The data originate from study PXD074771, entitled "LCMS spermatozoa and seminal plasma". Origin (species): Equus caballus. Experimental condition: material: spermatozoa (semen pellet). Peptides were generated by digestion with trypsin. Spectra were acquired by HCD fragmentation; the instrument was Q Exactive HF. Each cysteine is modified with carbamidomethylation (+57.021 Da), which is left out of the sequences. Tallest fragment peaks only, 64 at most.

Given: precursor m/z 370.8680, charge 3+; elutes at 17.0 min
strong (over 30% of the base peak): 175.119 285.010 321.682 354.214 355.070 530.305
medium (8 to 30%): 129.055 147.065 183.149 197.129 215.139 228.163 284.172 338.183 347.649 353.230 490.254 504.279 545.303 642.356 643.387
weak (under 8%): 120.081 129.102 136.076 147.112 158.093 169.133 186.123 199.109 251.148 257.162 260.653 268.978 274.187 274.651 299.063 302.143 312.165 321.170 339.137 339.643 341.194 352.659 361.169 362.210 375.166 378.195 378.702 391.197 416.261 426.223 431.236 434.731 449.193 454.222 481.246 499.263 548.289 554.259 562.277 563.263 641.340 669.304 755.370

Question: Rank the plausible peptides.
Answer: IEINHTVER
Posterior probability: 0.95

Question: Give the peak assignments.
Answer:
ion	m/z
y1	175.12
y4	504.28
y5	641.34
y5^2+	321.17
y6	755.37
y6^2+	378.20
y7^2+	434.73
y8^2+	499.26
y1-NH3	158.09
y5-H2O^2+	312.17
y7-NH3^2+	426.22
y8-H2O^2+	490.25
a2	215.14
internal HTV	338.18

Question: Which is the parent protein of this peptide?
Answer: Dynein axonemal heavy chain 8 (DNAH8, F6XL90), residues 703 to 711.

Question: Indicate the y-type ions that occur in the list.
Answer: y1, y4, y5, y6, y7 and y8.